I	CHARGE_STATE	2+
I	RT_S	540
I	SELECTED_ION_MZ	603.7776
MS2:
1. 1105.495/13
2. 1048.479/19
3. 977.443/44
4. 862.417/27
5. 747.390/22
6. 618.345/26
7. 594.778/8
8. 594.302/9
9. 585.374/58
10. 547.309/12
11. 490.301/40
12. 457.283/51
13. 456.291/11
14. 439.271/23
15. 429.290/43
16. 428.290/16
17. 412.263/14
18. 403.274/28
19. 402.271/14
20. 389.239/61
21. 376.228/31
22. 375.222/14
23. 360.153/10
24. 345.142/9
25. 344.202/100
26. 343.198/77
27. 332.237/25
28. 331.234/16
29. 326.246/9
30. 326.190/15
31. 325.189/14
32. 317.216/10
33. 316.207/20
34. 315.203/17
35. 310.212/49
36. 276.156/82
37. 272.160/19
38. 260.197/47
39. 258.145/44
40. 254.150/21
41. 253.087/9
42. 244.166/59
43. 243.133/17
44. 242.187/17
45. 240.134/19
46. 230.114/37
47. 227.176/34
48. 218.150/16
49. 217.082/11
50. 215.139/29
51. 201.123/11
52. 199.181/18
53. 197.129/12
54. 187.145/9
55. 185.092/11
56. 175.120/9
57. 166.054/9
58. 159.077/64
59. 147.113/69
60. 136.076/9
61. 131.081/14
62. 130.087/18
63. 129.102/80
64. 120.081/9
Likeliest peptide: TGADDEATEVAK [99%]
Molecular formula: C48H79N13O23; Explained intensity: 28%; Cleavages seen: 10 of 11; Order not fixed by the main ion series: T8-E9
Fragment matches:
  147.113 y1 +K
  218.150 y2 +A
  317.216 y3 +V
  547.309 y5 +TE
  618.345 y6 +A
  747.390 y7 +E
  862.417 y8 +D
  977.443 y9 +D
  1048.479 y10 +A
  1105.495 y11 +G
  159.077 b2 +TG
  230.114 b3 +A
  345.142 b4 +D
  129.102 y1-H2O
  130.087 y1-NH3
  201.123 y2-NH3
  131.081 a2
  594.778 prec-H2O²⁺

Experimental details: enzyme=trypsin. Method used for fragmentation: HCD.